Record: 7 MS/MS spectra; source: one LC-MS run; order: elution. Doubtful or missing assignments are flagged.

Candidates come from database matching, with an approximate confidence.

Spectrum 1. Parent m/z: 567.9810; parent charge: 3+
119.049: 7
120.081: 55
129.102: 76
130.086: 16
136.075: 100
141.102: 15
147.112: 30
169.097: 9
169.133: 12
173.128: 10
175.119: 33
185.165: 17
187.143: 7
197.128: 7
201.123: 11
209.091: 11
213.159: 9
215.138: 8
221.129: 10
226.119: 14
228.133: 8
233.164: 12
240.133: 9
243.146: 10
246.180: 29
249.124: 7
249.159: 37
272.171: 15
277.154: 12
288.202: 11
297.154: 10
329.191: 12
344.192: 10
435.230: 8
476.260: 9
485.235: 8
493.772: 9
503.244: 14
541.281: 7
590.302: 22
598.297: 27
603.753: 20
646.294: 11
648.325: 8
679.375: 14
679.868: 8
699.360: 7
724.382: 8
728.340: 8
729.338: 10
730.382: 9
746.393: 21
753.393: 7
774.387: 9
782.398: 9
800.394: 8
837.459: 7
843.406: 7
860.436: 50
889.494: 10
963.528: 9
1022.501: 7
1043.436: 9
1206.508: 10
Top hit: NKTPELEKLWTDVK isolated at M+1 (0.85)
Fragment annotation: [(147.11, "y1+"), (246.18, "y2+"), (648.33, "y5+"), (679.38, "y11++"), (243.15, "b2+"), (344.19, "b3+"), (221.13, "b4++"), (129.10, "y1-H2O+"), (130.09, "y1-NH3+"), (226.12, "b2-NH3+")]

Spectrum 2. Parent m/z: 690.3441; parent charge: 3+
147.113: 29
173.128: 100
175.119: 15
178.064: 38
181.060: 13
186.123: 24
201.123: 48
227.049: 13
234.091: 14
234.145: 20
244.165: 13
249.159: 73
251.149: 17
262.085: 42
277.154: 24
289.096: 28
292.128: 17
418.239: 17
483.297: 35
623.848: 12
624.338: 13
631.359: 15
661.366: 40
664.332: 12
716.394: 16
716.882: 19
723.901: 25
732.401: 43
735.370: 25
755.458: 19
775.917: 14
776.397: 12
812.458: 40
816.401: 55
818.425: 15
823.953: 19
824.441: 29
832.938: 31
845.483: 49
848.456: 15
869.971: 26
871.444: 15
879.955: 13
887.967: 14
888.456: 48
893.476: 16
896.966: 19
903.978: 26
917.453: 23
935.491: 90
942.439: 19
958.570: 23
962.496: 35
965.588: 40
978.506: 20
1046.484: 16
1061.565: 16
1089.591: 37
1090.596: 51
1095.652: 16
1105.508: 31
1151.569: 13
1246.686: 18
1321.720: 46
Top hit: TC[Carbamidomethyl]C[Carbamidomethyl]TVTVGKVNIAEAMVSK isolated at M+1 (0.99)
Fragment annotation: [(147.11, "y1+"), (234.15, "y2+"), (664.33, "y6+"), (735.37, "y7+"), (848.46, "y8+"), (962.50, "y9+"), (1061.57, "y10+"), (1246.69, "y12+"), (623.85, "y12++"), (723.90, "y14++"), (823.95, "y16++"), (903.98, "y17++"), (262.09, "b2+"), (234.09, "a2+")]

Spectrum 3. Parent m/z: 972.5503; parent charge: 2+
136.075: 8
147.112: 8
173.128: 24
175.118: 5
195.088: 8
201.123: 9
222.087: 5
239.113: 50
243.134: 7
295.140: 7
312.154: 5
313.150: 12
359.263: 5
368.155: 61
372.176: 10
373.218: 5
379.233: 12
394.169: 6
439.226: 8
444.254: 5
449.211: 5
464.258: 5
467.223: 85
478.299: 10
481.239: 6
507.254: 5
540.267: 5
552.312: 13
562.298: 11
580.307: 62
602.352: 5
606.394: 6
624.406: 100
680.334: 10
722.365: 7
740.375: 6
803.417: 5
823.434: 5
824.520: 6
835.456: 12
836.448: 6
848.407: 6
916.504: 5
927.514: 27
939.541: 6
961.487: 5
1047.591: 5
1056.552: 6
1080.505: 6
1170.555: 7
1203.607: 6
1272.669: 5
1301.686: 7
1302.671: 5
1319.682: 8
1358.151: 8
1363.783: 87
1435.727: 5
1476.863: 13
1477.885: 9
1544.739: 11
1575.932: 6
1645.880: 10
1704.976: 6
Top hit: THEVIPDVIDTVPPAIVK isolated at M+1 (0.99)
Fragment annotation: [(147.11, "y1+"), (359.26, "y3+"), (624.41, "y6+"), (824.52, "y8+"), (939.54, "y9+"), (1363.78, "y13+"), (1476.86, "y14+"), (1575.93, "y15+"), (1704.98, "y16+"), (239.11, "b2+"), (368.16, "b3+"), (467.22, "b4+"), (580.31, "b5+"), (1319.68, "b12+"), (449.21, "b4-H2O+"), (562.30, "b5-H2O+"), (439.23, "a4+"), (552.31, "a5+"), (173.13, "internal-TV-CO"), (201.12, "internal-TV"), (312.15, "internal-PDV"), (379.23, "internal-PPAI"), (478.30, "internal-PPAIV"), (540.27, "internal-PDVID")]

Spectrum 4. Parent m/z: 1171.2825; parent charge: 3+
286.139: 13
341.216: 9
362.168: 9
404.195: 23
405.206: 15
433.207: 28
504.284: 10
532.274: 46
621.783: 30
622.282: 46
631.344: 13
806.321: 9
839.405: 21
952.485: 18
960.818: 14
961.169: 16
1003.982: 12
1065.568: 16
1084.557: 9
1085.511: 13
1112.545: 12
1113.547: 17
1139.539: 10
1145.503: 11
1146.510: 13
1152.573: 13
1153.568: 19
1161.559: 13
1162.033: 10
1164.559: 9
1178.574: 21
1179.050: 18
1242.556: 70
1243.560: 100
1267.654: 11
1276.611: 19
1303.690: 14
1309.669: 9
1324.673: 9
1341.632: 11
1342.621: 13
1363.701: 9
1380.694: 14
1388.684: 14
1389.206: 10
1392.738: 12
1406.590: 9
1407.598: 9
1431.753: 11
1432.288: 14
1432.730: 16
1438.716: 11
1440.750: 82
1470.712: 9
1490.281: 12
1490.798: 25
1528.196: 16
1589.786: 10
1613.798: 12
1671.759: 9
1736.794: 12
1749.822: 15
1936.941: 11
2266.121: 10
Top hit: AVDFVVPGPGKLELTWTSPSGEKIQHTVNEFK isolated at M+1 (0.60)
Fragment annotation: [(1363.70, "y24++"), (1440.75, "y26++"), (1490.28, "y27++"), (286.14, "b3+"), (433.21, "b4+"), (532.27, "b5+"), (631.34, "b6+"), (405.21, "y3-H2O+"), (1431.75, "y26-H2O++"), (504.28, "a5+"), (362.17, "internal-VDF")]

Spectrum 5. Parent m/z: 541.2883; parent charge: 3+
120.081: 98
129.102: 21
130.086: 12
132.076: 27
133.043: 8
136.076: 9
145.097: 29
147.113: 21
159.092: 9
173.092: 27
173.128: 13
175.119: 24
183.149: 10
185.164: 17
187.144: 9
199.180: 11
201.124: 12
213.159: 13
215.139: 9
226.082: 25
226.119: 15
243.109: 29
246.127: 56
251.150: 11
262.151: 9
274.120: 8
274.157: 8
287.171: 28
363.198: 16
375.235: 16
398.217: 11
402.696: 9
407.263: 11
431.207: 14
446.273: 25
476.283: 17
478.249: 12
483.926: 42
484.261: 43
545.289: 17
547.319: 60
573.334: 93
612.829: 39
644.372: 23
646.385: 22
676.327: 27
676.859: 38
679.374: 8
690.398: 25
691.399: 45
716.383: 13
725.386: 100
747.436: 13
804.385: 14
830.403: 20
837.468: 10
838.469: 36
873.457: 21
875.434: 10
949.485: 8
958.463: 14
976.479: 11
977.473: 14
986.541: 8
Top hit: ATPQEIAAATVTALSR with a sodium ion in place of a proton (+21.982 Da) (unlocalised) (0.90)
Fragment annotation: [(175.12, "y1+"), (262.15, "y2+"), (375.24, "y3+"), (446.27, "y4+"), (547.32, "y5+"), (646.39, "y6+"), (747.44, "y7+"), (612.83, "y12++"), (676.86, "y13++"), (725.39, "y14++"), (483.93, "y14+++"), (173.09, "b2+"), (804.39, "b8+"), (976.48, "b10+"), (716.38, "y14-H2O++"), (958.46, "b10-H2O+"), (145.10, "a2+"), (484.26, "y14+++ iso1")]

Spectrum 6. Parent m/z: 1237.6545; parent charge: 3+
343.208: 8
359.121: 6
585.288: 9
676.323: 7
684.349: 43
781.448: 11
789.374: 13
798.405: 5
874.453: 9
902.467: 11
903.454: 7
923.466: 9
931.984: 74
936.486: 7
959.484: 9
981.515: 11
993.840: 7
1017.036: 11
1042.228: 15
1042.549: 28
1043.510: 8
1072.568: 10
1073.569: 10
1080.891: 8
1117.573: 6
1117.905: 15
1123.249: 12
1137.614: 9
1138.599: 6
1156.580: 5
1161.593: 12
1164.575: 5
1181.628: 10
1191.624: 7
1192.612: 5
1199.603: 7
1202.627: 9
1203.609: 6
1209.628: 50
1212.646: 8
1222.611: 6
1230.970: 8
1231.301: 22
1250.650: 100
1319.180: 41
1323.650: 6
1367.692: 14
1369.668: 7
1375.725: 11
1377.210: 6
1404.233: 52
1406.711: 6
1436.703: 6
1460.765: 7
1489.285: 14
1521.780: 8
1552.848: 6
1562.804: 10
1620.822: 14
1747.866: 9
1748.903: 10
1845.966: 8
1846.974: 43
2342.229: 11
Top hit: LLDQDFGIGLHPEQLAVPGILDQYYSPMVRPAR isolated at M+2 (0.90)
Fragment annotation: [(343.21, "y3+"), (1367.69, "y11+"), (684.35, "y11++"), (798.41, "y13++"), (931.98, "y16++"), (981.52, "y17++"), (1017.04, "y18++"), (1073.57, "y19++"), (1137.61, "y20++"), (1250.65, "y22++"), (1319.18, "y23++"), (1375.73, "y24++"), (1404.23, "y25++"), (1460.77, "y26++"), (1489.29, "y27++"), (1562.80, "y28++"), (1123.25, "y30+++"), (1161.59, "y31+++"), (585.29, "b5+"), (789.37, "b7+"), (902.47, "b8+"), (959.48, "b9+"), (1072.57, "b10+"), (1209.63, "b11+"), (874.45, "b16++"), (1846.97, "b17+"), (2342.23, "b22+"), (1222.61, "y10-NH3+"), (1747.87, "y15-H2O+"), (1748.90, "y15-NH3+"), (923.47, "y16-NH3++"), (1191.62, "b11-H2O+"), (1192.61, "b11-NH3+"), (1181.63, "a11+"), (1230.97, "parent-H2O+++"), (1231.30, "parent-NH3+++"), (359.12, "internal-DQD")]

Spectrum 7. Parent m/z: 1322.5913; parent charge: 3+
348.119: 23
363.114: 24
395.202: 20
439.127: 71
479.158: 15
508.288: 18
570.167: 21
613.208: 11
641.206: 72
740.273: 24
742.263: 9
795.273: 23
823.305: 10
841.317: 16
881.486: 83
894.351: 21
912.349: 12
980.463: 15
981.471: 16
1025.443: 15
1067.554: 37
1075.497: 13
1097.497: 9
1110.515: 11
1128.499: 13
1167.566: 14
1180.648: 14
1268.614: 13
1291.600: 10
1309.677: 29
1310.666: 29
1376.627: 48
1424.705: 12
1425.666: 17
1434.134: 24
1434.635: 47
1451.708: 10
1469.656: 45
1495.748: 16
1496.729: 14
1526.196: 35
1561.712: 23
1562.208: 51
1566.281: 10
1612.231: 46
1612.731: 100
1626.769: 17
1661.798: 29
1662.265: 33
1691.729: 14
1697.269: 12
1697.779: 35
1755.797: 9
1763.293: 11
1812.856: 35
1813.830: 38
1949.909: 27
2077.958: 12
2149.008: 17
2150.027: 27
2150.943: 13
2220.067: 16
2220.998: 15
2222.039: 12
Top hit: DYC[Carbamidomethyl]MAVTALADGC[Carbamidomethyl]AMLAAQHGEMADELGEPYLLYGR isolated at M+3 (0.98)
Fragment annotation: [(395.20, "y3+"), (508.29, "y4+"), (881.49, "y7+"), (1067.55, "y9+"), (1180.65, "y10+"), (1309.68, "y11+"), (1424.71, "y12+"), (1495.75, "y13+"), (1626.77, "y14+"), (1755.80, "y15+"), (1812.86, "y16+"), (1949.91, "y17+"), (2077.96, "y18+"), (2149.01, "y19+"), (2220.07, "y20+"), (1110.52, "y20++"), (1376.63, "y25++"), (1434.13, "y26++"), (1469.66, "y27++"), (1526.20, "y28++"), (1561.71, "y29++"), (1612.23, "y30++"), (1661.80, "y31++"), (1697.27, "y32++"), (439.13, "b3+"), (570.17, "b4+"), (641.21, "b5+"), (740.27, "b6+"), (841.32, "b7+"), (912.35, "b8+"), (1025.44, "b9+"), (2150.94, "b20+"), (823.31, "b7-H2O+"), (894.35, "b8-H2O+"), (613.21, "a5+"), (363.11, "internal-C[Carbamidomethyl]MA"), (1434.64, "y26++ iso1"), (1562.21, "y29++ iso1"), (1612.73, "y30++ iso1"), (1697.78, "y32++ iso1"), (2150.03, "y19+ iso1")]

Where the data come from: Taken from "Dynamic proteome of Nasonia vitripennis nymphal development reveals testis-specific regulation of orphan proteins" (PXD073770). Sample source (organism): Nasonia vitripennis. Tissues crushed in liquid nitrogen, lysed in PBS with 0.1% SDS and protease inhibitors; 15 µg short-run SDS-PAGE, single band in-gel reduced, alkylated, trypsin-digested; label-free nanoLC-MS/MS on Q Exactive HF. The proteins had been digested by trypsin. Spectra from Q Exactive HF.